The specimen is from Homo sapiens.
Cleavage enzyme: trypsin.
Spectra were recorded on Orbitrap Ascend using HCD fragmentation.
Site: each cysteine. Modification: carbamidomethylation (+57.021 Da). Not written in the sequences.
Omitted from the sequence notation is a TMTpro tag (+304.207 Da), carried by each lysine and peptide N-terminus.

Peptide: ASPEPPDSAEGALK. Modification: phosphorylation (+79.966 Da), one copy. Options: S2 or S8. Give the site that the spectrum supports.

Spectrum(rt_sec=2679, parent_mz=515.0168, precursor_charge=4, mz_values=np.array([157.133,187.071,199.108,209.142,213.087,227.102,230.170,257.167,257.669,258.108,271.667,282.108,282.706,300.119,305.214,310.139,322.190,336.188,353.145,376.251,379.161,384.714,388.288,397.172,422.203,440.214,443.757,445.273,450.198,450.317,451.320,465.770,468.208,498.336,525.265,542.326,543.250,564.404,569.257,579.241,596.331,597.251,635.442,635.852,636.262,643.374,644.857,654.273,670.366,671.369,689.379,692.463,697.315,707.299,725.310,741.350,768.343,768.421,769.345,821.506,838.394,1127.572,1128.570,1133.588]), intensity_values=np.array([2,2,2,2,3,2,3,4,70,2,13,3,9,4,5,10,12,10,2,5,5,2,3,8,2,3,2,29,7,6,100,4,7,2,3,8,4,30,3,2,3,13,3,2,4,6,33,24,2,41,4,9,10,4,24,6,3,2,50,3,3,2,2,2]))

The site is S2, and the peptide is written AS(+79.97)PEPPDSAEGALK. Modification at S2 explains b2 at 543.250, y10^2 at 644.857 and b4 at 769.345; modification at S8 does not.

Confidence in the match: 99%
Interpreted peaks:
internal-EG: 187.07
internal-PE-28: 199.11
internal-PD: 213.09
internal-PE: 227.10
internal-AEG: 258.11
internal-PDS-18: 282.11
y2^2: 282.71
internal-PDS: 300.12
cleaved tag: 305.21
internal-PPD: 310.14
b1: 376.25
internal-PPDS: 397.17
b2-98: 445.27
y1: 451.32
internal-PPDSA: 468.21
b3-98: 542.33
b2: 543.25
y2: 564.40
y9^2: 596.33
internal-PPDSAE: 597.25
y3: 635.44
y10-18^2: 635.85
y10^2: 644.86
b4-98: 671.37
y4: 692.46
a4: 741.35
b5-98: 768.42
b4: 769.35
y5: 821.51